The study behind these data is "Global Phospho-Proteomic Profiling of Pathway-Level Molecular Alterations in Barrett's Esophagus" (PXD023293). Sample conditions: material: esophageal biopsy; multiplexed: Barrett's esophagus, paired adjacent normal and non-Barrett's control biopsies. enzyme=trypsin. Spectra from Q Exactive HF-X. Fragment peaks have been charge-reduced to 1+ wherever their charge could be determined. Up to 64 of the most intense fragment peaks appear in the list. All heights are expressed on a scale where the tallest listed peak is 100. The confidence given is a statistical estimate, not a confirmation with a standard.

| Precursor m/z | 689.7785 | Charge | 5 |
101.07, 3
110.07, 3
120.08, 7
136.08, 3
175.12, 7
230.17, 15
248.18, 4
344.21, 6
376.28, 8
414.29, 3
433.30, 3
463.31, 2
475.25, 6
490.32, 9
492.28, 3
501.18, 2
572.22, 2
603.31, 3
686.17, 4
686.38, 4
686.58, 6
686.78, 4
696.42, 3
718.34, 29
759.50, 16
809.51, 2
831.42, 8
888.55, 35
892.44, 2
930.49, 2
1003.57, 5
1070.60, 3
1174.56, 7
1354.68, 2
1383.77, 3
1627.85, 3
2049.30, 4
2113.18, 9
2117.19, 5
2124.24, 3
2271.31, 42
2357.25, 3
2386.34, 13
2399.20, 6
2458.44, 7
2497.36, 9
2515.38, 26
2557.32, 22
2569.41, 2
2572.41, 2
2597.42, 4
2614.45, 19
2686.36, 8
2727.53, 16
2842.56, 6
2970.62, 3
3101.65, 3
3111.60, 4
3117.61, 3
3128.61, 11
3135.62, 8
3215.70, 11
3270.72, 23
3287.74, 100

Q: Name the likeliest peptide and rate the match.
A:
  (+229.16)-NMQDLVEDFK(+229.16)NK(+229.16)YEDEINK(+229.16)R	secure

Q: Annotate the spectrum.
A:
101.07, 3 imm Q
110.07, 3 ?
120.08, 7 imm F
136.08, 3 imm Y
175.12, 7 y(1)+
230.17, 15 intact tag
248.18, 4 ?
344.21, 6 b(1)+
376.28, 8 ?
414.29, 3 ?
433.30, 3 ?
463.31, 2 ?
475.25, 6 b(2)+
490.32, 9 ?
492.28, 3 ?
501.18, 2 ?
572.22, 2 ?
603.31, 3 b(3)+
686.17, 4 parent-H2O^5
686.38, 4 parent-NH3^5
686.58, 6 parent-NH3^5 iso1
686.78, 4 parent-NH3^5 iso2
696.42, 3 ?
718.34, 29 b(4)+
759.50, 16 y(4)+
809.51, 2 ?
831.42, 8 b(5)+
888.55, 35 y(5)+
892.44, 2 ?
930.49, 2 b(6)+
1003.57, 5 y(6)+
1070.60, 3 ?
1174.56, 7 b(8)+
1354.68, 2 ?
1383.77, 3 ?
1627.85, 3 ?
2049.30, 4 ?
2113.18, 9 ?
2117.19, 5 ?
2124.24, 3 y(11)+
2271.31, 42 y(12)+
2357.25, 3 ?
2386.34, 13 y(13)+
2399.20, 6 ?
2458.44, 7 ?
2497.36, 9 y(14)-H2O+
2515.38, 26 y(14)+
2557.32, 22 b(15)+
2569.41, 2 ?
2572.41, 2 ?
2597.42, 4 y(15)-NH3+
2614.45, 19 y(15)+
2686.36, 8 b(16)+
2727.53, 16 y(16)+
2842.56, 6 y(17)+
2970.62, 3 y(18)+
3101.65, 3 y(19)+
3111.60, 4 ?
3117.61, 3 ?
3128.61, 11 ?
3135.62, 8 ?
3215.70, 11 ?
3270.72, 23 ?
3287.74, 100 ?

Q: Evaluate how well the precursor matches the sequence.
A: Error +0.9 ppm vs. calculated m/z 689.7779.

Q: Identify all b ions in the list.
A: b1, b2, b3, b4, b5, b6, b8, b15 and b16.

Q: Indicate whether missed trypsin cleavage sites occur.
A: Missed after K10, K12 and K19; count 3.